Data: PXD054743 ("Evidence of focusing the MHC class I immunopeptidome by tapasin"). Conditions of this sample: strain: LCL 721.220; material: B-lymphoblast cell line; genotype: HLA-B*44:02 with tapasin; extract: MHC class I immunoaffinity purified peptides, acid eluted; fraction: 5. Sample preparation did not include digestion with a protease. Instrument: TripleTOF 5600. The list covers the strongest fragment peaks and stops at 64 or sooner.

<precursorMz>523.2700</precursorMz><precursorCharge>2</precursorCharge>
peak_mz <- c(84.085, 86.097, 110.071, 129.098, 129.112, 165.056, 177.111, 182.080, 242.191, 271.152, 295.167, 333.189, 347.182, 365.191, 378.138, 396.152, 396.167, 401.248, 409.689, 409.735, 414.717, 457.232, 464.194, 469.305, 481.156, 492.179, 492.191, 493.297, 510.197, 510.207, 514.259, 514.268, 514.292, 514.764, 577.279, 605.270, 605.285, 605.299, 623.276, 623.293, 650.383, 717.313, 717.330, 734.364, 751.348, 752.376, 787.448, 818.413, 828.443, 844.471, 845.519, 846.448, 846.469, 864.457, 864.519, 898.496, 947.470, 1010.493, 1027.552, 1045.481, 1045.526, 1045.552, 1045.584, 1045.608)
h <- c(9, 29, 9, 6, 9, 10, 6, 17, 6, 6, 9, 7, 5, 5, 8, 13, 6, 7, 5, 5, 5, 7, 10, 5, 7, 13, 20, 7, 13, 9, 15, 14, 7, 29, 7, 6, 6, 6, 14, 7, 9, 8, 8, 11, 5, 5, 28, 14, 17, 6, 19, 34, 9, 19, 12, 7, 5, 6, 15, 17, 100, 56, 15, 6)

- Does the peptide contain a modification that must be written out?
  No modifications to list.

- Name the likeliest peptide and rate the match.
  EEHNIKIY (confidence 0.99)

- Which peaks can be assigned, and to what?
  1045.526,prec
846.448,b7-H2O
514.764,prec-NH3++
86.097,imm(L/I)
787.448,y6
864.457,b7
182.080,y1
623.276,b5
514.268,prec-H2O++
510.197,b4
396.152,b3
492.179,b4-H2O
110.071,imm(H)
650.383,y5
295.167,y2
378.138,b3-H2O
898.496,y7-H2O
605.270,b5-H2O
365.191,int(HNI)

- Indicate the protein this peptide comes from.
  Septin-2 (SEPTIN2, Q15019), residues 204 to 211.

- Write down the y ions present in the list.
  y1, y2, y5 and y6.

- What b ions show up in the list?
  b3, b4, b5 and b7.

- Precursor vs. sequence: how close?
  The expected m/z is 523.2693, making the error +1.4 ppm.